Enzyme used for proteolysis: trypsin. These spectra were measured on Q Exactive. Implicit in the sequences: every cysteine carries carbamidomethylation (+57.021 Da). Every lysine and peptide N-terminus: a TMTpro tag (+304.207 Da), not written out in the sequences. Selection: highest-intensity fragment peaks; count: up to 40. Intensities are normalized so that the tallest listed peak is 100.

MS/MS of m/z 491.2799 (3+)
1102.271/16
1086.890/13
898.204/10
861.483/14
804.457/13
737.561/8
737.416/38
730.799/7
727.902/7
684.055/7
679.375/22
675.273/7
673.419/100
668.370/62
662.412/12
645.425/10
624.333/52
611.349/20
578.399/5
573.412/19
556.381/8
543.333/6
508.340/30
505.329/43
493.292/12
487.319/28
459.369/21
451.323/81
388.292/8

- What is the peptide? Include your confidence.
  * LSPAMGCK	99%

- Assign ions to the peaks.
  673.42 [b4] | 451.32 [y1] | 668.37 [y3] | 505.33 [b2] | 487.32 [b2-H2O] | 611.35 [y2] | 861.48 [b6] | 804.46 [b5] | 645.43 [a4]

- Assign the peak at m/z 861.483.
  The annotation at m/z 861.483 is b6, which stands for the first 6 residues (LSPAMG), charge 1+.